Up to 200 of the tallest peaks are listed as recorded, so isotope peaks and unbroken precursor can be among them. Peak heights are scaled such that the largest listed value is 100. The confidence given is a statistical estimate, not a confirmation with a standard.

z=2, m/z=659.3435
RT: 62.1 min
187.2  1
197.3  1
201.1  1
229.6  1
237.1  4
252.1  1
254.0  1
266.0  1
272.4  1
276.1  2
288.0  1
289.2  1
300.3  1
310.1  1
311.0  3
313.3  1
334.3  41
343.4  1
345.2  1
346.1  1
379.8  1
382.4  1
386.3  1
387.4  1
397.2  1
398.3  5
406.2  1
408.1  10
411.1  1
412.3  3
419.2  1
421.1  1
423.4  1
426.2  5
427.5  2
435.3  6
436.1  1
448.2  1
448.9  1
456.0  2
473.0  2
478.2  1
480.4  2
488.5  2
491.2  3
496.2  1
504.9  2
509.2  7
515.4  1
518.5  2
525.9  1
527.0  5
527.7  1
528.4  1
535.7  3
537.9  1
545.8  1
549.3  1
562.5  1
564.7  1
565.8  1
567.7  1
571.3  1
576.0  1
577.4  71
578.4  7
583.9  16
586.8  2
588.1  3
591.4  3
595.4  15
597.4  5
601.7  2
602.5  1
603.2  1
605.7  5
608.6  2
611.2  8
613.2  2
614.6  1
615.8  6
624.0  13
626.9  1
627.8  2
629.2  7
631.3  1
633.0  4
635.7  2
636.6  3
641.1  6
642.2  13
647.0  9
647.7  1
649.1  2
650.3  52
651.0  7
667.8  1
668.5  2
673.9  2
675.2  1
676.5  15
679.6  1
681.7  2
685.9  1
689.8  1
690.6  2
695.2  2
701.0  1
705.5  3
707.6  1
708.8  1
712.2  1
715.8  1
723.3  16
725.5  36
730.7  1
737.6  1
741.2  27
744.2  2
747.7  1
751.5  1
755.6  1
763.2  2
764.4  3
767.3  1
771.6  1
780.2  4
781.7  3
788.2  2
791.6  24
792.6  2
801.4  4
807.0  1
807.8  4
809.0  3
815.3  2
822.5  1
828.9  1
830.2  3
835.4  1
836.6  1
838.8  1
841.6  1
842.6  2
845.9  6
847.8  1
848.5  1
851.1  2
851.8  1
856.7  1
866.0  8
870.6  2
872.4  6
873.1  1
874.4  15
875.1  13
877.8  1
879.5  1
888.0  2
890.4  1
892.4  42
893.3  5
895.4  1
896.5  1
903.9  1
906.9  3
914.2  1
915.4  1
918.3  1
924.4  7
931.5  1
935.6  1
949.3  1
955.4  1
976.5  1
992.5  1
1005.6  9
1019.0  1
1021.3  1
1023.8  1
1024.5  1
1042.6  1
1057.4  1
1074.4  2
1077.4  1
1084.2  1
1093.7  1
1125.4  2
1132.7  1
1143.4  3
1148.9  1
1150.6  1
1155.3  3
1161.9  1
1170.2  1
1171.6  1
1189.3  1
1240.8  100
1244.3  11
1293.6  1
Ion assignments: 577.4: y5 | 650.3: prec-H2O^2 | 892.4: y8 | 741.2: b8 | 791.6: y7 | 723.3: b8-H2O | 874.4: y8-H2O | 676.5: y6 | 595.4: y11^2 | 624.0: y12^2 | 642.2: b7 | 408.1: b5-H2O | 1005.6: y9 | 509.2: b6-H2O | 578.4: y5 M+1 | 426.2: b5 | 893.3: y8 M+1 | 398.3: a5 | 276.1: y2 | 480.4: y4 | 792.6: y7 M+1
First choice: AGPSLTDVPGFTR
Estimated probability: 0.99
Lower-ranked matches: none found
Modified residues: none | Calculated mass: 1316.6725 Da | Backbone bonds with an ion: 9 of 12 | From protein: Glucose dehydrogenase (Gld, A0A8X6QWJ2) | Precursor neutral mass: 1316.672 Da

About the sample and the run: The sample was prepared from Nephila pilipes. Protease used: trypsin. Instrument = LTQ Orbitrap. MS2 resolution: low (0.5 m/z tolerance).